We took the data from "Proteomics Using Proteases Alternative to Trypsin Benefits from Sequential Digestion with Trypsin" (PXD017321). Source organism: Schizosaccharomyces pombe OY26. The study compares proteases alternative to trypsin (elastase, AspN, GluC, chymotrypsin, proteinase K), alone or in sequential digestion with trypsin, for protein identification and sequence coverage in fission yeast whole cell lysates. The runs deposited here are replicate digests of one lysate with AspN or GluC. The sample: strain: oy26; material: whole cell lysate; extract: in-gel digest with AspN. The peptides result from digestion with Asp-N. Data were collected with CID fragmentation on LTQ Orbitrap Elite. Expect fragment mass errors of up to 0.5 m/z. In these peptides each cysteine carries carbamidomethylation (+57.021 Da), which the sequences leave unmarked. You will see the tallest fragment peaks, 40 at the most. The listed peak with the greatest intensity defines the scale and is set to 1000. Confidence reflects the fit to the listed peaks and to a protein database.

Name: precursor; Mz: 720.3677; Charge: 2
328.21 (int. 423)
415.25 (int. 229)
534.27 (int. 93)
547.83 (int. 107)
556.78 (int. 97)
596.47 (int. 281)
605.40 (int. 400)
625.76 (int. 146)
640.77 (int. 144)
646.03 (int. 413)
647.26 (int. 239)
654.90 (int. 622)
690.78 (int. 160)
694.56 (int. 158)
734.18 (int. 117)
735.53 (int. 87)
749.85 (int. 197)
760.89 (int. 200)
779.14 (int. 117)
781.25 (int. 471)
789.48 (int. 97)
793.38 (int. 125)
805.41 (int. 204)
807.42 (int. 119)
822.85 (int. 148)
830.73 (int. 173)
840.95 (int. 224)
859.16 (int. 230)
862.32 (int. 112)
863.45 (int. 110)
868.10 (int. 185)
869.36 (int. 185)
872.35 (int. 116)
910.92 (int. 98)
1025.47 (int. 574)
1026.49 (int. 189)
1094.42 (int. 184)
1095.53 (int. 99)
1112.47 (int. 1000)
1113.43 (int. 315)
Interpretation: NHPGQISAGYSPVL - 99%
Formula: C64H98N18O20; Error: +0.3 ppm; Explained intensity: 51%; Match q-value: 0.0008; Peptide ends: one end was not made by the enzyme
Ion assignments: 328.21 [y3]; 415.25 [y4]; 793.38 [y8]; 534.27 [b5]; 805.41 [b8]; 862.32 [b9]; 1025.47 [b10]; 1112.47 [b11]; 556.78 [b11(2+)]; 605.40 [b12(2+)]; 654.90 [b13(2+)]; 1094.42 [b11-18]; 1026.49 [b10+i]; 1095.53 [b11-18+i]; 1113.43 [b11+i]